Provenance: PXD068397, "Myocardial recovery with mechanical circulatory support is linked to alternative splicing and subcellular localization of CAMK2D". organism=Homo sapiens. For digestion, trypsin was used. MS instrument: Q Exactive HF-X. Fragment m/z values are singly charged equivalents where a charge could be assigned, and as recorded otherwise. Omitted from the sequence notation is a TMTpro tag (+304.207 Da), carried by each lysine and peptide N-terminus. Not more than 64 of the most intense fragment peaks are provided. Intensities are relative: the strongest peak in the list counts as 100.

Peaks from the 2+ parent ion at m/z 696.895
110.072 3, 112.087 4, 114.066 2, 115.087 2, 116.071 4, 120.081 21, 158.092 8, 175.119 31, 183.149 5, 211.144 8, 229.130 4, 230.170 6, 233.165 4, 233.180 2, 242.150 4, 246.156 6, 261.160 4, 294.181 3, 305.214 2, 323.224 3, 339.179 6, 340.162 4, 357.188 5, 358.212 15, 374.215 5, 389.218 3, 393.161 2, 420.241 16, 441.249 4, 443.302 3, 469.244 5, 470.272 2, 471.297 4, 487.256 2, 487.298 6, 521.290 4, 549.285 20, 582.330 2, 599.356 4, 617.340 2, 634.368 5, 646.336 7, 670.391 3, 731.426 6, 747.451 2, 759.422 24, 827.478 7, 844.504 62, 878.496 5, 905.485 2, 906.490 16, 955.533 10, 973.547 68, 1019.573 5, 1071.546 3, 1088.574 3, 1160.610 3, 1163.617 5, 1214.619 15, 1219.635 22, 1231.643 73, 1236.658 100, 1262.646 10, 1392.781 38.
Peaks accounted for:
y1 +R 175.119
y2 +A 246.156
y3 +Q 374.215
y4 +L 487.298
y5 +F 634.368
y6 +L 747.451
y7 +P 844.504
y8 +E 973.547
b1 +D 420.241
b2 +E 549.285
b3 +P 646.336
b4 +L 759.422
b5 +F 906.490
b6 +L 1019.573
y1-NH3 158.092
y2-NH3 229.130
y3-NH3 357.188
y4-NH3 470.272
y5-NH3 617.340
y7-NH3 827.478
y8-H2O 955.533
a2 521.290
a4 731.426
a5 878.496
parent 1392.781
PL-CO internal 183.149
PL internal 211.144
LF-CO internal 233.165
LQ internal 242.150
LF internal 261.160
PLF internal 358.212
FLQ internal 389.218
PLFL internal 471.297
EPLF internal 487.256
PLFLQ internal 599.356
PLFLQA internal 670.391
Imm-R-NH3 112.087
Imm-F 120.081
intact tag 305.214
Possible sequences:
  DEPLFLQAR (99%)
Modifications: only the fixed ones
Elemental formula: C57[13C]7H102N14[15N]2O18
Share of listed intensity explained: 61%
Bonds covered: 8 of 8
Measured neutral mass: 1391.775 Da
Stretches of unproven order: none